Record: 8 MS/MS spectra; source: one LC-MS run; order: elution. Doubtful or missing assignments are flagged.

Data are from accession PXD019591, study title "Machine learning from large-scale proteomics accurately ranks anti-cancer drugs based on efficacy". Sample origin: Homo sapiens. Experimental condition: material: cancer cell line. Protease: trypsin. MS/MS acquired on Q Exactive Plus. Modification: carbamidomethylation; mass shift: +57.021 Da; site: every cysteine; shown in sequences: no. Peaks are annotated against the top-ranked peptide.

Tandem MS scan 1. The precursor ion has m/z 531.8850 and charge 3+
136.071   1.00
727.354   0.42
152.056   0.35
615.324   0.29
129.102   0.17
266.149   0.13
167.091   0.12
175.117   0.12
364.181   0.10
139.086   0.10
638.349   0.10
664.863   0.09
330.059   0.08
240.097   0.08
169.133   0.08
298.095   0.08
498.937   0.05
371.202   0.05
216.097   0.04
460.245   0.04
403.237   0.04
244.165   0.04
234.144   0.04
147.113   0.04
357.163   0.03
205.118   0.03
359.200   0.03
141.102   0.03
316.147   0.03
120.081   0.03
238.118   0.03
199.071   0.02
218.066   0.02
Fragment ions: 147.113 y1 +K, 234.144 y2 +S, 371.202 y3 +H, 727.354 y6 +PVC, 364.181 y6++, 216.097 b2 +SQ, 129.102 y1-H2O, 199.071 b2-NH3
First choice: SQS[+79.9663]ASYYPVCHSK
Confidence: 35%
Runners-up: SQSAS[+79.9663]YYPVCHSK, probability 30%; SQSASYY[+79.9663]PVCHSK, probability 15%; SQSASY[+79.9663]YPVCHSK, probability 10%
Positional isomers that this scan does not fully resolve.

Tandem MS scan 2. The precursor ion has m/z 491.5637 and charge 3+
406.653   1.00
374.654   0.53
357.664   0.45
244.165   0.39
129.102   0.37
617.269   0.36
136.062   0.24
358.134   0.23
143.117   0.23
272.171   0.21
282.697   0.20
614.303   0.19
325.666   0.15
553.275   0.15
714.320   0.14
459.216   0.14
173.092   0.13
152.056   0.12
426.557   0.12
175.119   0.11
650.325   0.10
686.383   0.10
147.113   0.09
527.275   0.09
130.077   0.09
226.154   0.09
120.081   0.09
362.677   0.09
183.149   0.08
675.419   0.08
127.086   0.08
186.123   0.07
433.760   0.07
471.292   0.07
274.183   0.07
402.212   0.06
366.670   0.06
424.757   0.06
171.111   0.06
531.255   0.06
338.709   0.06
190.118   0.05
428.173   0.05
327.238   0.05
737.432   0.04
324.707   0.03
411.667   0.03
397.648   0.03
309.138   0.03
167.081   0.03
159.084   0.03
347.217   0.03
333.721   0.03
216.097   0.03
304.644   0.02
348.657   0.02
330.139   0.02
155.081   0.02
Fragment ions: 147.113 y1 +K, 244.165 y2 +P, 471.292 y4 +NL, 686.383 y6 +SQ, 186.123 b2 +KG, 129.102 y1-H2O, 226.154 y2-H2O, 402.212 b4-H3PO4, 531.255 b5-H3PO4, 120.081 immonium F
First choice: KGS[+79.9663]FEGTSQNLPK
Confidence: 50%
Runners-up: KGSFEGT[+79.9663]SQNLPK, probability 35%
Positional isomers that this scan does not fully resolve.

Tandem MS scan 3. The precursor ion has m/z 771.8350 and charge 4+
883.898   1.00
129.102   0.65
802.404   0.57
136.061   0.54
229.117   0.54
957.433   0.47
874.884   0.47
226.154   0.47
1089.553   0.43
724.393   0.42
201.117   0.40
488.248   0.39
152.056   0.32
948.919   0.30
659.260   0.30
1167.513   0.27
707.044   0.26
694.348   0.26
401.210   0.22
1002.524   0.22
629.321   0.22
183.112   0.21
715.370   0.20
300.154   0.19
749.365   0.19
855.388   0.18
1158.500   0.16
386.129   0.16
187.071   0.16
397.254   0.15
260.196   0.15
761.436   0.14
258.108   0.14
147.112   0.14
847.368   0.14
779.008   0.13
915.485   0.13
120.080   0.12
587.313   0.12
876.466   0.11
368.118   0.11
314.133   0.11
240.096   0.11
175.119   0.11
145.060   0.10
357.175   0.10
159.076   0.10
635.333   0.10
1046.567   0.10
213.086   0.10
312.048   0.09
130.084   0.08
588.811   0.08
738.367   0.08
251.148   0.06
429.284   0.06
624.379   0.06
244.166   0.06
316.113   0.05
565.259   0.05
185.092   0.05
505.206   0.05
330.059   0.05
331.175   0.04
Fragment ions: 147.112 y1 +K, 260.196 y2 +I, 397.254 y3 +H, 624.379 y5 +NI, 761.436 y6 +H, 876.466 y7 +D, 1046.567 y9 +GL, 694.348 y12++ +PDE, 229.117 b2 +LD, 300.154 b3 +A, 129.102 y1-H2O, 130.084 y1-NH3
First choice: LDAEPKPCSDTNSDS[+79.9663]PDEGLDHNIHIK
Confidence: 50%
Runners-up: LDAEPKPCSDTNS[+79.9663]DSPDEGLDHNIHIK, probability 15%; LDAEPKPCS[+79.9663]DTNSDSPDEGLDHNIHIK, probability 15%; LDAEPKPCSDT[+79.9663]NSDSPDEGLDHNIHIK, probability 10%
Positional isomers that this scan does not fully resolve.

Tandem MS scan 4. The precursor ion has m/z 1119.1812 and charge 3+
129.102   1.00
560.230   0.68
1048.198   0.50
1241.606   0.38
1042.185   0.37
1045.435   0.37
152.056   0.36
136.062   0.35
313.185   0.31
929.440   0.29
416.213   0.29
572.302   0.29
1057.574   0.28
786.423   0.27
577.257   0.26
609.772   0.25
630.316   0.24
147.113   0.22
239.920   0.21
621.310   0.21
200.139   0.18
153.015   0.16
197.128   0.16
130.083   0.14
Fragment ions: 147.113 y1 +K, 200.139 b2 +KA, 416.213 b4 +TD, 572.302 b6 +GV, 786.423 b8 +TL, 1057.574 b11 +TGI, 129.102 y1-H2O, 1045.435 y9-H3PO4, 313.185 int. PSK
First choice: KATDGVTLTGINQTGDQSLPSKPS[+79.9663]SVS[+79.9663]SYEK
Confidence: 10%
Runners-up: KATDGVTLTGINQTGDQSLPSKPSS[+79.9663]VSS[+79.9663]YEK, probability 10%; KATDGVTLTGINQTGDQSLPSKPSSVS[+79.9663]S[+79.9663]YEK, probability 10%; KATDGVTLTGINQTGDQSLPSKPS[+79.9663]SVSS[+79.9663]YEK, probability 5%
Positional isomers that this scan does not fully resolve.

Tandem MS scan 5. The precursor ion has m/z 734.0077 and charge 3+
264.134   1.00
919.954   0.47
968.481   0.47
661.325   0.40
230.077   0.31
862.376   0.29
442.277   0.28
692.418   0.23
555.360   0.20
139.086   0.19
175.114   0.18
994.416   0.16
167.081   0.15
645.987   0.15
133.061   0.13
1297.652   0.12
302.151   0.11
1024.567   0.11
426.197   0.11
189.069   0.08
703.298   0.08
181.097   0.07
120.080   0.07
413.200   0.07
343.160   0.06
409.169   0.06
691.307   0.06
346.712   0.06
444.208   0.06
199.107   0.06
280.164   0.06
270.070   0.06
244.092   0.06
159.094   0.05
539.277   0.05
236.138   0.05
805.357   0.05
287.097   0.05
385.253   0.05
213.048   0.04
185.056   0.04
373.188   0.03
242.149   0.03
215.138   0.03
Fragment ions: 385.253 y3 +PLR, 442.277 y4 +G, 555.360 y5 +L, 692.418 y6 +H, 346.712 y6++, 1024.567 y9 +NAF, 1297.652 y12 +SAD, 919.954 y17++, 968.481 y18++ +P, 645.987 y18+++, 167.081 b2-H3PO4, 264.134 b3-H3PO4, 181.097 int. PT-H2O, 199.107 int. PT, 230.077 int. DN, 413.200 int. PTVD, 120.080 immonium F
First choice: S[+79.9663]PPPTVDESADNAFHLGPLR
Confidence: 90%
Runners-up: none close
Residues the ladder does not order: S1-P2, P4-E8, S9-D11, N12-F14, P18-R20

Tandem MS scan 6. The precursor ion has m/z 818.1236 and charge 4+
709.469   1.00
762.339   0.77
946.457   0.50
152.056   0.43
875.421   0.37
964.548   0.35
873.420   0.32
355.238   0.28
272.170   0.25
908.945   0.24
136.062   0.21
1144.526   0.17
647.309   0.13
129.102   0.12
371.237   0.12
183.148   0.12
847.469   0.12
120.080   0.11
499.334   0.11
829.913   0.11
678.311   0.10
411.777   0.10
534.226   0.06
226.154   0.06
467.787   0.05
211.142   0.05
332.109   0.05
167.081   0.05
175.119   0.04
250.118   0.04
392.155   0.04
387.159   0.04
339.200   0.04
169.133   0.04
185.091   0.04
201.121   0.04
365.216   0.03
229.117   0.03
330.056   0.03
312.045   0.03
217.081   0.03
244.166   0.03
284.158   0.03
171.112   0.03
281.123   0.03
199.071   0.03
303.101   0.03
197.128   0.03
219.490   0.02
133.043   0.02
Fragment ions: 175.119 y1 +R, 272.170 y2 +P, 371.237 y3 +V, 499.334 y4 +K, 709.469 y6 +PL, 355.238 y6++, 411.777 y7++ +I, 829.913 y14++, 873.420 y15++ +S, 908.945 y16++ +A, 387.159 b3 +RDD, 534.226 b4 +F, 647.309 b5 +L, 762.339 b6 +D, 875.421 b7 +L, 946.457 b8 +A, 467.787 y8-NH3++, 1144.526 b10-H3PO4, 678.311 b12-H3PO4++, 169.133 int. VP-CO, 183.148 int. IP-CO, 197.128 int. VP, 199.071 int. DT-H2O, 201.121 int. LD-CO, 211.142 int. IP, 217.081 int. DT, 229.117 int. LD, 332.109 int. SDE, 120.080 immonium F, 133.043 immonium C(cam)
First choice: RDDFLDLAES[+79.9663]PNASDTECSDEIPLKVPR
Confidence: 99%
Runners-up: none close
Residues the ladder does not order: R1-D3, E9-N12, D15-E21, P23-L24

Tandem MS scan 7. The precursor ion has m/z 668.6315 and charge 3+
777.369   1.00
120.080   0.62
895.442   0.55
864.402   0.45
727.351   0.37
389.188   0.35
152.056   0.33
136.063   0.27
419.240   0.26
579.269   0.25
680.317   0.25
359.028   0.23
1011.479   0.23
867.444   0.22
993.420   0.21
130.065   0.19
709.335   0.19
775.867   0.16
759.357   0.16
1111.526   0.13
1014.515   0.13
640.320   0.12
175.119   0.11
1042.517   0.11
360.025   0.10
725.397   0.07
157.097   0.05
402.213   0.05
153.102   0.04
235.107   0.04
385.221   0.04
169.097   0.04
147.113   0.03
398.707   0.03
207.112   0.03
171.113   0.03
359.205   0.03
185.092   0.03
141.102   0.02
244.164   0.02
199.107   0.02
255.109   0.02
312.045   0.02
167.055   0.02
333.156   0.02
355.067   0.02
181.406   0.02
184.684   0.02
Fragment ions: 175.119 y1 +R, 419.240 y3 +PF, 579.269 y4 +C, 680.317 y5 +T, 777.369 y6 +P, 389.188 y6++, 864.402 y7 +S, 385.221 b3 +DRL, 993.420 b8, 402.213 y3-NH3, 759.357 y6-H2O, 255.109 b2-NH3, 640.320 b5-H2O, 727.351 b6-H3PO4, 895.442 b8-H3PO4, 1042.517 b9-H3PO4, 141.102 int. PA-CO, 157.097 int. SP-CO, 169.097 int. PA, 171.113 int. PT-CO, 185.092 int. SP, 199.107 int. PT, 207.112 int. FS-CO, 235.107 int. FS, 120.080 immonium F
First choice: DRLWSS[+79.9663]PAFSPTCPFR
Confidence: 60%
Runners-up: DRLWS[+79.9663]SPAFSPTCPFR, probability 40%
Positional isomers that this scan does not fully resolve.

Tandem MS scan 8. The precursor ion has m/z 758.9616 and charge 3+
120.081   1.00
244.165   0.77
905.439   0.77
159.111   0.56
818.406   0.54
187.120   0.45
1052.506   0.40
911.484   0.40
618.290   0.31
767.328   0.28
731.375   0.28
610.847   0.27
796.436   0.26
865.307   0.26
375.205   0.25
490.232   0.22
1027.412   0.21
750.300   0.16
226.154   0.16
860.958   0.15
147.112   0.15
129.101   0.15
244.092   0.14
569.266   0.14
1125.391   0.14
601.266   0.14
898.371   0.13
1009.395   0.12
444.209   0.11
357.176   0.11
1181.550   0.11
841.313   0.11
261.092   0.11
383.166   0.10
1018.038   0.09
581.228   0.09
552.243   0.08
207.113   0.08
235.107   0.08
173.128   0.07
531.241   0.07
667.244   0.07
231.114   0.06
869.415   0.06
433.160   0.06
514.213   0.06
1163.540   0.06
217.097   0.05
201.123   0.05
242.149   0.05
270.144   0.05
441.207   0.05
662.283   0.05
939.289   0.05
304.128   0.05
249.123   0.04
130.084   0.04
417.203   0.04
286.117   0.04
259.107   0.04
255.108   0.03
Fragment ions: 147.112 y1 +K, 244.165 y2 +P, 375.205 y3 +M, 490.232 y4 +D, 618.290 y5 +Q, 731.375 y6 +L, 818.406 y7 +S, 905.439 y8 +S, 1052.506 y9 +F, 1181.550 y10 +E, 667.244 b6, 129.101 y1-H2O, 130.084 y1-NH3, 226.154 y2-H2O, 601.266 y5-NH3, 1163.540 y10-H2O, 441.207 b5-H3PO4, 569.266 b6-H3PO4, 865.307 b8-H3PO4, 1125.391 b10-H3PO4, 173.128 int. SL-CO, 201.123 int. SL, 207.113 int. FS-CO, 217.097 int. FS-H2O, 235.107 int. FS, 242.149 int. LQ, 244.092 int. QD, 261.092 int. EM, 357.176 int. LQD, 444.209 int. SLQD, 120.081 immonium F
First choice: S[+79.9663]VASNQS[+79.9663]EMEFSSLQDMPK
Confidence: 55%
Runners-up: SVAS[+79.9663]NQS[+79.9663]EMEFSSLQDMPK, probability 45%
Positional isomers that this scan does not fully resolve.